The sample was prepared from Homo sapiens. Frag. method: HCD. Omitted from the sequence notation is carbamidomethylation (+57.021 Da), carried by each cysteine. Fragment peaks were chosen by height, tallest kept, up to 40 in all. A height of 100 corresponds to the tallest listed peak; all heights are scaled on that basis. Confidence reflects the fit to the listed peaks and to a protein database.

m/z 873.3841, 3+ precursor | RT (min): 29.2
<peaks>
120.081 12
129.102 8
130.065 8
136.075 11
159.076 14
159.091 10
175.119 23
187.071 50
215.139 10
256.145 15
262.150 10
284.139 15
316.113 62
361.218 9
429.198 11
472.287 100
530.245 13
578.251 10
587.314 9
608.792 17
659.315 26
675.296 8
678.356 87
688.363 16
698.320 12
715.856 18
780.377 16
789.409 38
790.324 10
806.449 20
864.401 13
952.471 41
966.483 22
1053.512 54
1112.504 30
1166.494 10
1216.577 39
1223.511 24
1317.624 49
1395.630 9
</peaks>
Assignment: FCRNPDSSTTGPWCYTTDPTVR (confidence 99%)
Theoretical neutral mass: 2617.1326 Da
Bond coverage: 12 of 21
From protein: Prothrombin (F2, P00734)
Protein positions: 156-177
Species: Homo sapiens
Neutral mass: 2617.130 Da
Interpreted peaks:
mz,ion
175.12,y1
472.29,y4
587.31,y5
688.36,y6
789.41,y7
952.47,y8
1112.50,y9
1395.63,y11
698.32,y11^2+
578.25,b4
675.30,b5
790.32,b6
1166.49,b10
1223.51,b11
120.08,imm(F)
136.08,imm(Y)
159.09,imm(W)